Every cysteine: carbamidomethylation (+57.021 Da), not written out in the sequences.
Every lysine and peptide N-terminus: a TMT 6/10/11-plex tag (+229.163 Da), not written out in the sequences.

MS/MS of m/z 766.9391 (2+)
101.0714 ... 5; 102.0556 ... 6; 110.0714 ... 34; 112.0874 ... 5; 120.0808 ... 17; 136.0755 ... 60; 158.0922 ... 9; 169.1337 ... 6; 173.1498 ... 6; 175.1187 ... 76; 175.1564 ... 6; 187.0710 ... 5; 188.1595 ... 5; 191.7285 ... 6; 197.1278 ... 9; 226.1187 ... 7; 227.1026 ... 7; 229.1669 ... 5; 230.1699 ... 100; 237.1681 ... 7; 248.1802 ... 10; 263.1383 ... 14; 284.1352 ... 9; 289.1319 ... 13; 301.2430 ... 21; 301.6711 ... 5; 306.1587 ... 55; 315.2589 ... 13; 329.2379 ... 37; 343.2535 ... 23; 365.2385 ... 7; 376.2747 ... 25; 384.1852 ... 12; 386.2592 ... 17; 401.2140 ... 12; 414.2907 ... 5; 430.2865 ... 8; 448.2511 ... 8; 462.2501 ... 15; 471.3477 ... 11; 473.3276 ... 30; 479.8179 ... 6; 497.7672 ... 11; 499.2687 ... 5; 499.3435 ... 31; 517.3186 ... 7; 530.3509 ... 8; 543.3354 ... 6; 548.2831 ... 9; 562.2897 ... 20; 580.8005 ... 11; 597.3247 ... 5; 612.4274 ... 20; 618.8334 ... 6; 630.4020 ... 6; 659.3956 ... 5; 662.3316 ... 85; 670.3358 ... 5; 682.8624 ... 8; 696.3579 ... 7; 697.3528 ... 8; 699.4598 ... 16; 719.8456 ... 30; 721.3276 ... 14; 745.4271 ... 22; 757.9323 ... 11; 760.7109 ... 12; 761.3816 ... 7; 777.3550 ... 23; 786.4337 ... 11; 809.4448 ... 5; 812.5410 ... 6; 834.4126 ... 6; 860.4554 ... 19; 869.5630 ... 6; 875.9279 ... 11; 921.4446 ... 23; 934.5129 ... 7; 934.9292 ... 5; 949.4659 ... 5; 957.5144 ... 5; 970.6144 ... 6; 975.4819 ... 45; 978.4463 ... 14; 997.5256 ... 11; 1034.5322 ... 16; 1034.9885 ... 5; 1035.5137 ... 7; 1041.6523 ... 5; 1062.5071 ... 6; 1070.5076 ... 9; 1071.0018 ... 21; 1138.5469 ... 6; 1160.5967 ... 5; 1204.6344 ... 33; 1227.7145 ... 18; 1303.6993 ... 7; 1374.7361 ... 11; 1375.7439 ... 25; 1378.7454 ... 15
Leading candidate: VGLISIGTAGEMR - secure, 99%
PTMs: only the fixed ones
Elemental formula: C63[13C]4H118N17[15N]O20S
Calculated mass: 1531.8595 Da
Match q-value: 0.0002
Taxon: Oceanidesulfovibrio marinus
Observed mass: 1531.864 Da
Order taken from the database: G10-E11
What each peak is:
imm(E): 102.06
imm(R-NH3): 112.09
y1-NH3: 158.09
y1: 175.12
tag ion: 230.17
y2-NH3: 289.13
a1: 301.24
y2: 306.16
b1: 329.24
b2: 386.26
a3: 471.35
b3: 499.34
b4: 612.43
b5: 699.46
y7: 721.33
parent-H2O++: 757.93
b6: 812.54
y8: 834.41
b7: 869.56
y9: 921.44
b8: 970.61
y10: 1034.53
b9: 1041.65
y12: 1204.63
b11: 1227.71

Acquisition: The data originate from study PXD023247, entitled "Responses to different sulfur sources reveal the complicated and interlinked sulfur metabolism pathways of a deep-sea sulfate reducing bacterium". The sample derives from Oceanidesulfovibrio marinus. The digesting enzyme was trypsin. Instrument and fragmentation method: Q Exactive Plus, HCD.